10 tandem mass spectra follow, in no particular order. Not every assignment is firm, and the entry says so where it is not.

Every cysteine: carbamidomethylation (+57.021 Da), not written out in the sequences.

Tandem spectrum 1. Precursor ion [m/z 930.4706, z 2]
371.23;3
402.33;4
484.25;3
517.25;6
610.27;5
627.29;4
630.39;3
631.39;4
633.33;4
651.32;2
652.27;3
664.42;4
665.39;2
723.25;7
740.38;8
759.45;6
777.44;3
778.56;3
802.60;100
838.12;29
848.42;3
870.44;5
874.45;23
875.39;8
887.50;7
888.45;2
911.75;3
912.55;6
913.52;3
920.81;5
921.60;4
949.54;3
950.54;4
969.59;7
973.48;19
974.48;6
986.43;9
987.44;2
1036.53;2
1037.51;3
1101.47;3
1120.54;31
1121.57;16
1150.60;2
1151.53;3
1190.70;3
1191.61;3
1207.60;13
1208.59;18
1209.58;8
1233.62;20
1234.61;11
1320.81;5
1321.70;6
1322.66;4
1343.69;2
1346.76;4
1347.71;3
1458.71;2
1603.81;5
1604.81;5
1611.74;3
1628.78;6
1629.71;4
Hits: {"ANAPCILFVDEIDAVGR": "confident"}
Cleavages seen: 12 of 16
Explained peaks: 402.33 = y(4), 517.25 = y(5), 610.27 = b(6)-NH3, 627.29 = b(6), 630.39 = y(6), 723.25 = b(7)-NH3, 740.38 = b(7), 759.45 = y(7), 802.60 = y(14)^2+, 838.12 = y(15)^2+, 870.44 = b(8)-NH3, 874.45 = y(8), 875.39 = y(8) iso1, 887.50 = b(8), 888.45 = b(8) iso1, 973.48 = y(9), 974.48 = y(9) iso1, 986.43 = b(9), 987.44 = b(9) iso1, 1101.47 = b(10), 1120.54 = y(10), 1121.57 = y(10) iso1, 1233.62 = y(11), 1234.61 = y(11) iso1, 1343.69 = b(12), 1346.76 = y(12), 1347.71 = y(12) iso1, 1458.71 = b(13), 1603.81 = y(14), 1604.81 = y(14) iso1, 1611.74 = b(15)-NH3, 1628.78 = b(15), 1629.71 = b(15) iso1

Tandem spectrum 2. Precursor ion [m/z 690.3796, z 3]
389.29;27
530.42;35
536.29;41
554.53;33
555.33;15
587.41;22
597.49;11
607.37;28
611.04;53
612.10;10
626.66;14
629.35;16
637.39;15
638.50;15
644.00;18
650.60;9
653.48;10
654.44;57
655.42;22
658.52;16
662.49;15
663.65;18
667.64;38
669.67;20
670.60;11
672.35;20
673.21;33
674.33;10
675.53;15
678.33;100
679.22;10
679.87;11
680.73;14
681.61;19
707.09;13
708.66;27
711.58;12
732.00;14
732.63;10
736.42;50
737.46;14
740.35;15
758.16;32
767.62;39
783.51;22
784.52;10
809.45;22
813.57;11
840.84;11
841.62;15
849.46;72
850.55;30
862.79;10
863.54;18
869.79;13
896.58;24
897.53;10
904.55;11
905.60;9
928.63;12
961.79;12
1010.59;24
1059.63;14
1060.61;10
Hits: {"LAEQIVEINPILEAFGNAK": "confident"}
Cleavages seen: 11 of 18
Explained peaks: 389.29 = y(4), 530.42 = y(10)^2+, 536.29 = y(5), 554.53 = b(10)^2+, 587.41 = y(11)^2+, 607.37 = y(6), 611.04 = b(11)^2+, 637.39 = b(6)-NH3, 644.00 = y(12)^2+, 654.44 = b(6), 655.42 = b(6) iso1, 667.64 = b(12)^2+, 708.66 = y(13)^2+, 732.00 = b(13)^2+, 736.42 = y(7), 737.46 = y(7) iso1, 758.16 = y(14)^2+, 767.62 = b(14)^2+, 783.51 = b(7), 784.52 = b(7) iso1, 849.46 = y(8), 850.55 = y(8) iso1, 896.58 = b(8), 897.53 = b(8) iso1, 1010.59 = b(9), 1059.63 = y(10), 1060.61 = y(10) iso1

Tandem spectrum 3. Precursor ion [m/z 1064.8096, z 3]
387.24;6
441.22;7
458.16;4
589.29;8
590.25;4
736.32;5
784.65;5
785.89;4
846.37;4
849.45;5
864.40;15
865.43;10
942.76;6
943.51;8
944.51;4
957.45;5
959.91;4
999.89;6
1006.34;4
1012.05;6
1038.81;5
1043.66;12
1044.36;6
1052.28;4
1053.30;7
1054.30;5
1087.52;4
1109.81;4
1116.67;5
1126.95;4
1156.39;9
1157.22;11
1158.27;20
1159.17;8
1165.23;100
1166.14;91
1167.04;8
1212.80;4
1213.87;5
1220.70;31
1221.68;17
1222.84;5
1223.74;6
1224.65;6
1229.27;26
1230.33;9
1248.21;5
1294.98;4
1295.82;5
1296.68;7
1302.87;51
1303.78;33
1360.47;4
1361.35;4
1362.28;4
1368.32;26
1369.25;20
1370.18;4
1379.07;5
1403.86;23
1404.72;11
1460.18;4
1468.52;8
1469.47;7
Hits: {"CPEAMFQPSFLGMESSGIHETTYNSIMK": "doubtful", "CPEAMFQPSFLGMESSGLHETTYNSIMK": "doubtful", "CPEAMFQPSFLGMESSGLHETTFNSIM(+15.99)K": "doubtful"}
Explained peaks (top candidate): 387.24 = b(3), 458.16 = b(4), 589.29 = b(5), 736.32 = b(6), 784.65 = y(14)^2+, 846.37 = b(7)-H2O, 864.40 = b(7), 865.43 = b(7) iso1, 957.45 = y(8), 1116.67 = y(20)^2+, 1156.39 = y(21)-H2O^2+ or y(21)-NH3^2+, 1165.23 = y(21)^2+, 1223.74 = y(10), 1229.27 = y(22)^2+, 1302.87 = y(23)^2+, 1368.32 = y(24)^2+, 1403.86 = y(25)^2+, 1468.52 = y(26)^2+

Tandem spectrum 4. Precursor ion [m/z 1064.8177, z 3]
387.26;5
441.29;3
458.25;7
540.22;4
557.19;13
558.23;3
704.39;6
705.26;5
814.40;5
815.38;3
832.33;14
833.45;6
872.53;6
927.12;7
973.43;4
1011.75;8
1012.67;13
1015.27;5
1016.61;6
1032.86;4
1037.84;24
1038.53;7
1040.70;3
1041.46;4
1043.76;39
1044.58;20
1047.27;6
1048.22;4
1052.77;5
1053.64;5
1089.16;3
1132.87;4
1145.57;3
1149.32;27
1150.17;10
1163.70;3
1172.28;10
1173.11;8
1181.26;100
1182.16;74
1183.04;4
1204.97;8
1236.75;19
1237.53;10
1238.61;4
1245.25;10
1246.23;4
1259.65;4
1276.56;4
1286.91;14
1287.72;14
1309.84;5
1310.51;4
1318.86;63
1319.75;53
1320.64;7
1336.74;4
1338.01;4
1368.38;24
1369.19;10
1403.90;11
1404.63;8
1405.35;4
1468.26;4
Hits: {"CPEAVFQPSFLGM(+15.99)ESSGIHETTYNSIM(+15.99)K": "fairly confident"}
Cleavages seen: 11 of 27
Explained peaks: 387.26 = b(3), 458.25 = b(4), 557.19 = b(5), 558.23 = b(5) iso1, 704.39 = b(6), 814.40 = b(7)-H2O, 832.33 = b(7), 833.45 = b(7) iso1, 872.53 = y(7), 973.43 = y(8), 1016.61 = b(9), 1089.16 = y(19)^2+, 1145.57 = b(10)-H2O, 1163.70 = b(10), 1172.28 = y(21)-H2O^2+, 1181.26 = y(21)^2+, 1245.25 = y(22)^2+, 1259.65 = b(11)-NH3, 1276.56 = b(11), 1318.86 = y(23)^2+, 1368.38 = y(24)^2+, 1403.90 = y(25)^2+, 1468.26 = y(26)^2+

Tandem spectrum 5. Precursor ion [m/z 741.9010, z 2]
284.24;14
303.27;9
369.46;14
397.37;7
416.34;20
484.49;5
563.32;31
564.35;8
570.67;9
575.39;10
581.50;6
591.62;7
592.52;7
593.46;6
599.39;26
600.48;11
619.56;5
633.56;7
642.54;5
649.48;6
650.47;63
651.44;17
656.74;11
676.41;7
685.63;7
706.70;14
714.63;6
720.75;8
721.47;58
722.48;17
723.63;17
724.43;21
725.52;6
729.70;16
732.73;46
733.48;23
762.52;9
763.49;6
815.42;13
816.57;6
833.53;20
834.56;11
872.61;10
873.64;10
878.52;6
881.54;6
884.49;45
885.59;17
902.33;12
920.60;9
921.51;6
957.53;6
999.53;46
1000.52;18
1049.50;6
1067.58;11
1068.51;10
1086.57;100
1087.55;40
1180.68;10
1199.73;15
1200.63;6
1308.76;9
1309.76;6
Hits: {"LGLLSDYASFIQR": "confident"}
Cleavages seen: 11 of 12
Explained peaks: 284.24 = b(3), 303.27 = y(2), 397.37 = b(4), 416.34 = y(3), 484.49 = b(5), 563.32 = y(4), 564.35 = y(4) iso1, 581.50 = b(6)-H2O, 599.39 = b(6), 650.47 = y(5), 651.44 = y(5) iso1, 676.41 = y(12)-H2O^2+, 685.63 = y(12)^2+, 721.47 = y(6), 722.48 = y(6) iso1, 732.73 = precursor-H2O^2+, 762.52 = b(7), 763.49 = b(7) iso1, 815.42 = b(8)-H2O, 816.57 = b(8)-H2O iso1, 833.53 = b(8), 834.56 = b(8) iso1, 884.49 = y(7), 885.59 = y(7) iso1, 920.60 = b(9), 921.51 = b(9) iso1, 999.53 = y(8), 1000.52 = y(8) iso1, 1049.50 = b(10)-H2O, 1067.58 = b(10), 1086.57 = y(9), 1087.55 = y(9) iso1, 1180.68 = b(11), 1199.73 = y(10), 1200.63 = y(10) iso1, 1308.76 = b(12), 1309.76 = b(12) iso1

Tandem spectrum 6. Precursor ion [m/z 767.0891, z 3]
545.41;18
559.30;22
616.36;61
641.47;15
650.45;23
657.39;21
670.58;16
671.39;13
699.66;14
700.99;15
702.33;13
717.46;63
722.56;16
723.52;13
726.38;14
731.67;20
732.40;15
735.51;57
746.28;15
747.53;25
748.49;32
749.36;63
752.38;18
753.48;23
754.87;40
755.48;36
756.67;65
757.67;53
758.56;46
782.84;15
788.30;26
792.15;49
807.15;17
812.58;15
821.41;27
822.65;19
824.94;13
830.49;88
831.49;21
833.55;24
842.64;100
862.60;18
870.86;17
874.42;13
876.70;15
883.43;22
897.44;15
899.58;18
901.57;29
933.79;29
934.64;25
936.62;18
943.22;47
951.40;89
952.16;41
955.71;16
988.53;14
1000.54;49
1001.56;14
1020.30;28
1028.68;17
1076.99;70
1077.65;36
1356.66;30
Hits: {"EIGDPYILVNNAGILTGGELLK": "fairly confident"}
Cleavages seen: 10 of 21
Explained peaks: 559.30 = y(5), 616.36 = y(6), 641.47 = b(12)-H2O^2+ or y(13)-H2O^2+, 650.45 = y(13)^2+ or b(12)^2+, 717.46 = y(7), 726.38 = b(14)-H2O^2+, 735.51 = b(14)^2+, 756.67 = y(15)^2+, 788.30 = b(7), 792.15 = b(15)^2+, 830.49 = y(8), 831.49 = y(8) iso1, 833.55 = b(16)-H2O^2+, 842.64 = b(16)^2+, 870.86 = b(17)^2+, 883.43 = b(8)-H2O, 899.58 = b(18)^2+, 901.57 = b(8), 943.22 = y(18)^2+, 1076.99 = b(21)^2+, 1356.66 = b(13)

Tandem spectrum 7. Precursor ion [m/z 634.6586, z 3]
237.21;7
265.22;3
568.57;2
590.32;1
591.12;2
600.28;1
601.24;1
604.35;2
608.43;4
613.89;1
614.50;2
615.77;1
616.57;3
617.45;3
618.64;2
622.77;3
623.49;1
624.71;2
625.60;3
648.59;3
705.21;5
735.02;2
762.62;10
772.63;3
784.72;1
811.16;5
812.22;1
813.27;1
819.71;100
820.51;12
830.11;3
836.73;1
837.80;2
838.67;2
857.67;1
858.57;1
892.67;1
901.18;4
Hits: {"TYNDLDITIEQALQHK": "fairly confident"}
Cleavages seen: 5 of 15
Explained peaks: 237.21 = a(2), 265.22 = b(2), 591.12 = y(10)^2+, 648.59 = y(11)^2+, 762.62 = y(13)^2+, 819.71 = y(14)^2+, 901.18 = y(15)^2+

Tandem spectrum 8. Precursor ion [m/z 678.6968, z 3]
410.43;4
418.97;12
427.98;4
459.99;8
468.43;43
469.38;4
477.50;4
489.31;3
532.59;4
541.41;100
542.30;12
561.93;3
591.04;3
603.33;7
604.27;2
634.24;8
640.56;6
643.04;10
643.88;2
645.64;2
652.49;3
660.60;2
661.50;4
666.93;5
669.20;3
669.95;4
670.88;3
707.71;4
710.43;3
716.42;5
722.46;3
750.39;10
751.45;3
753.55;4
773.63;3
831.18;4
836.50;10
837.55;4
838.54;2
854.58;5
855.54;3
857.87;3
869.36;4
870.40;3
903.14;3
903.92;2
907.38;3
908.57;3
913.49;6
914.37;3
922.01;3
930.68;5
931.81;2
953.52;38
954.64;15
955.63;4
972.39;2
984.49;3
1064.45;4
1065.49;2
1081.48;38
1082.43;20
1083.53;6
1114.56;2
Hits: {"KINNAVITVPAYFNDAQR": "confident"}
Cleavages seen: 9 of 17
Explained peaks: 418.97 = b(8)-H2O^2+, 468.43 = b(9)-H2O^2+, 489.31 = y(4), 541.41 = b(5) or y(9)^2+, 603.33 = y(5), 604.27 = y(5) iso1, 643.04 = b(12)^2+, 716.42 = b(13)^2+, 750.39 = y(6), 751.45 = y(6) iso1, 753.55 = b(7), 836.50 = b(8)-H2O, 854.58 = b(8), 855.54 = b(8) iso1, 913.49 = y(7), 914.37 = y(7) iso1, 953.52 = y(17)^2+, 984.49 = y(8), 1081.48 = y(9), 1082.43 = y(9) iso1

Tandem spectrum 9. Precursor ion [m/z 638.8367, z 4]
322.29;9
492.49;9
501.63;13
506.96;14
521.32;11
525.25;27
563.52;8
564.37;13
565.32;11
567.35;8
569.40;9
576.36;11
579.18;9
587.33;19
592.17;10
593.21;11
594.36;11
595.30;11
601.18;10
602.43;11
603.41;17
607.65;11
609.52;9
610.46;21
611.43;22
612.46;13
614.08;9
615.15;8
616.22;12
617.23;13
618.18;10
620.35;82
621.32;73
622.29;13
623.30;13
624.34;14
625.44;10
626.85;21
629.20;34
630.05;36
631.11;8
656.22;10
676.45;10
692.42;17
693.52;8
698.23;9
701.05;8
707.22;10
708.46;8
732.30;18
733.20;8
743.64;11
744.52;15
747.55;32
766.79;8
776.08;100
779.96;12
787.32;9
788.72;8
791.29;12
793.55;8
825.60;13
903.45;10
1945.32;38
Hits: {"TTVTALSGDGVGPELLSYVQEIFR": "fairly confident"}
Cleavages seen: 8 of 23
Explained peaks: 322.29 = y(2), 521.32 = y(8)^2+ or b(12)-H2O^2+, 564.37 = y(4), 569.40 = b(6)-H2O, 579.18 = b(13)^2+, 587.33 = b(6), 692.42 = y(5), 693.52 = y(5) iso1, 747.55 = y(12)^2+, 776.08 = y(13)^2+, 791.29 = y(6) or b(17)-H2O^2+, 825.60 = y(14)^2+, 903.45 = b(10)

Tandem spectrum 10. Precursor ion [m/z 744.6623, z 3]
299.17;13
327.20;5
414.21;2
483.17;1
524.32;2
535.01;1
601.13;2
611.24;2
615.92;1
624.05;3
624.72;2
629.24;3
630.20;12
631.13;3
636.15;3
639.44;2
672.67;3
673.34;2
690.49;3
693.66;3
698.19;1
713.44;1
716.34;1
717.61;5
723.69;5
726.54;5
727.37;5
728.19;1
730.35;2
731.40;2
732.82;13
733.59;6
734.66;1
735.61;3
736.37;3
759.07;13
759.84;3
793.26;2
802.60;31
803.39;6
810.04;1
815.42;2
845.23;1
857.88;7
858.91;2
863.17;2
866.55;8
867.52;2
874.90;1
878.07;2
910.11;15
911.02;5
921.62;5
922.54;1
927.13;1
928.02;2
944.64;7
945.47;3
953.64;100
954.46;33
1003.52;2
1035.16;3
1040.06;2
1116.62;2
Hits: {"YYSSQSGDEM(+15.99)TSLKDYVSR": "confident"}
Cleavages seen: 6 of 18
Explained peaks: 299.17 = a(2), 327.20 = b(2), 414.21 = b(3), 629.24 = b(5), 630.20 = y(17)-H2O^3+, 759.07 = y(13)^2+, 802.60 = y(14)^2+, 866.55 = y(15)^2+, 910.11 = y(16)^2+, 953.64 = y(17)^2+, 1035.16 = y(18)^2+

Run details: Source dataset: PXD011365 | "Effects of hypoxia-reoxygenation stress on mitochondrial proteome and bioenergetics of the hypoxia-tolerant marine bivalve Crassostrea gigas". The analysed material came from Magallana gigas. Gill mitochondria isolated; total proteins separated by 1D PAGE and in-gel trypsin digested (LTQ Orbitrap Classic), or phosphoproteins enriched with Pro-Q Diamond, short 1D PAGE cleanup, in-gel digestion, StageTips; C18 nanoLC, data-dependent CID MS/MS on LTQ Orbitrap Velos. Enzyme: trypsin. Expect fragment mass errors of up to 0.5 m/z.